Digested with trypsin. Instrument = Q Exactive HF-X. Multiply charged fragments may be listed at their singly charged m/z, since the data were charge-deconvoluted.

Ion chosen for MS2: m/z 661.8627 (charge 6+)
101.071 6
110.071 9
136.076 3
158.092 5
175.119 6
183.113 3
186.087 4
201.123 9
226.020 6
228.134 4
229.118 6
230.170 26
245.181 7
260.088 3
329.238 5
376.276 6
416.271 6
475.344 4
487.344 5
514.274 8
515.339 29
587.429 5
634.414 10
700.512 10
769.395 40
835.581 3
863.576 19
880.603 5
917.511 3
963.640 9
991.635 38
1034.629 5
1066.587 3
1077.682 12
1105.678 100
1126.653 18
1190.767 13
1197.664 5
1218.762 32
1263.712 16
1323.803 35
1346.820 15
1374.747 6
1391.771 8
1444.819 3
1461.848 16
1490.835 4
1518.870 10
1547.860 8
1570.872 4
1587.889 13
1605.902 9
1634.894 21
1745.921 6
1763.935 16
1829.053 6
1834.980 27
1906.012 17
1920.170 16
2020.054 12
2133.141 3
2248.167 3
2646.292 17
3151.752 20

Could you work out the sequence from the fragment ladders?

A precursor at m/z 661.8627 with charge 6+ means a neutral mass of 3965.133 Da.

The y ladder begins at 19.018 (water plus a proton) and is read from the C-terminus:
y1 175.119: +156.101 = R
y 514.274: +339.155 = a gap, left open
y 769.395: +255.121 = a gap, left open
y 1126.653: +357.258 = K(+229.16)
y 1263.712: +137.059 = H
y 1391.771: +128.059 = Q
y 1490.835: +99.064 = V
y 1547.860: +57.025 = G
y 1634.894: +87.034 = S
y 1763.935: +129.041 = E
y 1834.980: +71.045 = A
y 1906.012: +71.032 = A
y 2020.054: +114.042 = N
y 2133.141: +113.087 = L/I
y 2248.167: +115.026 = D
From the last y ion to the intact peptide (MH+): 1717.97 = a gap, left open

Reading the b ions from the N-terminus, with a proton (1.007) as the start:
b1 587.429: +586.422 = K(+229.16) with the terminal +229.16
b2 700.512: +113.083 = L/I
b3 863.576: +163.064 = Y
b4 991.635: +128.059 = Q
b5 1105.678: +114.043 = N
b6 1218.762: +113.084 = L/I
b7 1346.820: +128.058 = Q
b8 1461.848: +115.028 = D
b9 1518.870: +57.022 = G
b10 1605.902: +87.032 = S

b 1605.902 plus y 2248.167 differs from the neutral mass plus two protons by 113.08 = L/I

Putting the steps together: (+229.16)-K(+229.16)LYQNLQDGSLDLNAAESGVQHK(+229.16)<255.121><339.155>R. This is not a full sequence. I and L are not distinguished.

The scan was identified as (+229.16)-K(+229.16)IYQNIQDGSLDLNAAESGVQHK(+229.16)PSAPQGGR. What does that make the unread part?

PSA weighs 255.122, for the gap of 255.121.
PQGG weighs 339.154, for the gap of 339.155.
The whole peptide comes to 3965.133 Da, against 3965.133 measured.

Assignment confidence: 99%
Assignments: 175.119 (y1), 514.274 (y5), 769.395 (y8), 1126.653 (y9), 1263.712 (y10), 1391.771 (y11), 1490.835 (y12), 1547.860 (y13), 1634.894 (y14), 1763.935 (y15), 1834.980 (y16), 1906.012 (y17), 2020.054 (y18), 2133.141 (y19), 2248.167 (y20), 587.429 (b1), 700.512 (b2), 863.576 (b3), 991.635 (b4), 1105.678 (b5), 1218.762 (b6), 1346.820 (b7), 1461.848 (b8), 1518.870 (b9), 1605.902 (b10), 917.511 (b12 2+), 1066.587 (b15 2+), 158.092 (y1-NH3), 1374.747 (y11-NH3), 1745.921 (y15-H2O), 1444.819 (b8-NH3), 1587.889 (b10-H2O), 835.581 (a3), 963.640 (a4), 1077.682 (a5), 1190.767 (a6), 183.113 (int. SL-H2O), 186.087 (int. NA), 201.123 (int. SL), 228.134 (int. NI), 229.118 (int. LD), 260.088 (int. DGS), 101.071 (imm Q), 110.071 (imm H), 136.076 (imm Y), 230.170 (whole tag)